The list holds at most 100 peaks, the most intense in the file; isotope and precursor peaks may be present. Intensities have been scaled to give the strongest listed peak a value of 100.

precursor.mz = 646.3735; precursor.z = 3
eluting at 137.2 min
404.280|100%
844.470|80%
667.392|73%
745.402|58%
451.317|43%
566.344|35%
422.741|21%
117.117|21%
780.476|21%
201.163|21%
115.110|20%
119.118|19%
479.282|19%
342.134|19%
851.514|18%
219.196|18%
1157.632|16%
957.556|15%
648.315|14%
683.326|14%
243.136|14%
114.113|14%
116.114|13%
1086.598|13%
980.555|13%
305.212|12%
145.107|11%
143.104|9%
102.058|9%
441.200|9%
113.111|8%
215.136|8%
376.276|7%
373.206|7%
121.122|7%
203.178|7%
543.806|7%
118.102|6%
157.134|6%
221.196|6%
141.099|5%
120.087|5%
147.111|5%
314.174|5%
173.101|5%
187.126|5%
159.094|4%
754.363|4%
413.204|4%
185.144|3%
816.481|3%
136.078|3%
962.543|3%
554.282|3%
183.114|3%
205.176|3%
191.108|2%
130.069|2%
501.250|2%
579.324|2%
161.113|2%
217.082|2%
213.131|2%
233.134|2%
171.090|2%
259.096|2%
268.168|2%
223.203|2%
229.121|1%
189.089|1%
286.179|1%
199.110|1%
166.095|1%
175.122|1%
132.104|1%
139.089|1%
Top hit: (itraq8)-VPDDLIEAITN(deam)K(itraq8)
Probability correct: 99%
Other possibilities: none
Elemental formula: C72[13C]14H145N19[15N]2O28
Backbone bonds with an ion: 8 of 11
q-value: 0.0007
Protein: Cupin type-1 domain-containing protein (LLUT_LOCUS32912, A0AAV1YCV5)
Precursor neutral mass: 1936.099 Da
Residues the ladder does not order: P2-L5
Peak assignments: 404.280 -> b1; 844.470 -> b5; 667.392 -> y3; 451.317 -> y1; 566.344 -> y2; 117.117 -> reporter; 780.476 -> y4; 115.110 -> reporter; 119.118 -> reporter; 851.514 -> y5; 1157.632 -> b8; 957.556 -> b6; 683.326 -> PDDLIE internal; 114.113 -> reporter; 116.114 -> reporter; 1086.598 -> b7; 980.555 -> y6; 305.212 -> whole tag; 441.200 -> PDDL internal; 113.111 -> reporter; 121.122 -> reporter; 118.102 -> reporter; 816.481 -> a5; 962.543 -> y6-H2O; 554.282 -> PDDLI internal; 217.082 -> TN(deam) internal

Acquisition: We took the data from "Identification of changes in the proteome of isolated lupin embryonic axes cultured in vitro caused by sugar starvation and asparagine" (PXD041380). The study's record names Lupinus albus and Lupinus mutabilis. Sample conditions: material: embryonic axes; time: 96 h in vitro culture; medium: Heller medium. Peptides were generated by digestion with trypsin. The data come from Q Exactive.